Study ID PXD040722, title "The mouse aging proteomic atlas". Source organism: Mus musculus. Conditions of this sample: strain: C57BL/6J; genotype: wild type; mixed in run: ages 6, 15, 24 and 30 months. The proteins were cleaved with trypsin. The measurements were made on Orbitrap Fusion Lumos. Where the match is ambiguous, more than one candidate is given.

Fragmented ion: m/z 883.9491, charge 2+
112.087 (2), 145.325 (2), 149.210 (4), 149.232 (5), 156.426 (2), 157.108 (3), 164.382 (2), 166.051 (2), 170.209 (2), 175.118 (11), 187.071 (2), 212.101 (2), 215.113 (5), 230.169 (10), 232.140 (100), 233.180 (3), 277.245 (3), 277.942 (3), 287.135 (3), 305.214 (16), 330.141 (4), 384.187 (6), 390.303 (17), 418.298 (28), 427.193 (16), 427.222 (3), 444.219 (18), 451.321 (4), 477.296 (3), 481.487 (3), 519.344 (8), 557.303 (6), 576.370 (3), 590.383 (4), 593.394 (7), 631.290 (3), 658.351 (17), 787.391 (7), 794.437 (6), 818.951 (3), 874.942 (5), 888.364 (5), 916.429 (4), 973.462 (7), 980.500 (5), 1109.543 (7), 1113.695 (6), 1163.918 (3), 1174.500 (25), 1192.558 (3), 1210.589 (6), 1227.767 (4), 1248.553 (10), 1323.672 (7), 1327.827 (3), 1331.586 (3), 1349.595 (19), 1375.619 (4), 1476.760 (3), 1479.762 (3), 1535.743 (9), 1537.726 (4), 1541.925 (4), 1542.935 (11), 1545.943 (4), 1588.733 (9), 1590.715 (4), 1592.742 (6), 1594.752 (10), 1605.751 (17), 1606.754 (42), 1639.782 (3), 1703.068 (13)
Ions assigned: [(175.12, "y1 +R"), (232.14, "y2 +G"), (444.22, "y4 +PD"), (557.30, "y5 +L"), (658.35, "y6 +T"), (787.39, "y7 +E"), (916.43, "y8 +E"), (973.46, "y9 +G"), (1248.55, "y11 +GW(diox)"), (1349.60, "y12 +T"), (418.30, "b1 +(tmtpro)-I"), (519.34, "b2 +T"), (576.37, "b3 +G"), (794.44, "b4 +W(diox)"), (980.50, "b6 +GE"), (1109.54, "b7 +E"), (1210.59, "b8 +T"), (1323.67, "b9 +L"), (1535.74, "b11 +PD"), (157.11, "y1-H2O"), (215.11, "y2-NH3"), (330.14, "y3-NH3"), (427.19, "y4-NH3"), (1174.50, "y10-NH3"), (1331.59, "y12-H2O"), (390.30, "a1"), (874.94, "parent-H2O 2+"), (187.07, "internal GE"), (112.09, "immonium R-NH3"), (305.21, "intact tag")]
Best hit: (tmtpro)-ITGW(diox)GEETLPDGR
Estimated confidence: 90%
Close rivals: nothing close
Modified residues: a TMTpro tag on the N-terminus and dioxidation on W4
Molecular formula: C70[13C]7H120N18[15N]2O27
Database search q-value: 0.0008
Source protein: Tubulointerstitial nephritis antigen-like (Tinagl1, Q99JR5)
Location: 403-415
Protein's organism: Mus musculus
Observed mass: 1765.884 Da
Order taken from the database: P10-D11